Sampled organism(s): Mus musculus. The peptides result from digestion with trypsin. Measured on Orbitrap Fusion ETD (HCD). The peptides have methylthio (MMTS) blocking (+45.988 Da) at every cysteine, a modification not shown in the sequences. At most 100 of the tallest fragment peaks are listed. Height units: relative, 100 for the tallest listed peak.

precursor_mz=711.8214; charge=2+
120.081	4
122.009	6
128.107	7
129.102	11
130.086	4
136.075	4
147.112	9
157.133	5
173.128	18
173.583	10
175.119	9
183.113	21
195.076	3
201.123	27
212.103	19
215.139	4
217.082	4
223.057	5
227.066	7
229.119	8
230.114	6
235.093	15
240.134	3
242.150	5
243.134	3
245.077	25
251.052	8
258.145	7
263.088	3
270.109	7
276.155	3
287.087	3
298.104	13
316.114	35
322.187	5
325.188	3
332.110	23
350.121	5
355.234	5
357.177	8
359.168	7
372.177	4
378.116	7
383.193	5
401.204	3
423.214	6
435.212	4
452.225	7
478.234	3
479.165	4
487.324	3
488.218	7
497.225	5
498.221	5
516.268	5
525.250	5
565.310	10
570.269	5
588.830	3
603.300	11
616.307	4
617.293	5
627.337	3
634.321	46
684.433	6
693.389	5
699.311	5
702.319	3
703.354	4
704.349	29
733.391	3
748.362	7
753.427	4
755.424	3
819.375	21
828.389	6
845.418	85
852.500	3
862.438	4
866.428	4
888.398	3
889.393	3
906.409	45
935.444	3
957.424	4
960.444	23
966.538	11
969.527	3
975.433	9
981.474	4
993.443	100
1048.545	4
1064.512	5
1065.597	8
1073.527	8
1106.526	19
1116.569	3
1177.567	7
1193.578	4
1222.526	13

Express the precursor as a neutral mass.
1421.628 Da = 2 × (m/z − 1.00728).

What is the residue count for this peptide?
The peptide is 12 residues long.

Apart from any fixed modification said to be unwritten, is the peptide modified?
No reportable modification.

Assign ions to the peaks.
Imm-F = 120.081 | y1-18 = 129.102 | y1-17 = 130.086 | y1 = 147.112 | a2 = 173.128 | b2-18 = 183.113 | b2 = 201.123 | y2-18 = 258.145 | y2 = 276.155 | b3-18 = 332.110 | b3 = 350.121 | internal CID = 378.116 | y7^2 = 423.214 | internal TCID = 479.165 | internal PNFE = 488.218 | internal PNPNF = 570.269 | y5-18 = 616.307 | y5-17 = 617.293 | y5 = 634.321 | internal PNPNFE = 699.311 | y6 = 748.362 | y7-17 = 828.389 | y7 = 845.418 | y8 = 960.444 | y9 = 1073.527 | y10 = 1222.526

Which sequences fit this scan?
VTCIDPNPNFEK - firm

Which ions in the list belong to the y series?
y1, y2, y5, y6, y7, y8, y9 and y10.

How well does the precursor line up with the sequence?
Computed m/z 711.8232, giving -2.6 ppm error.

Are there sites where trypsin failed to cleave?
No site was missed.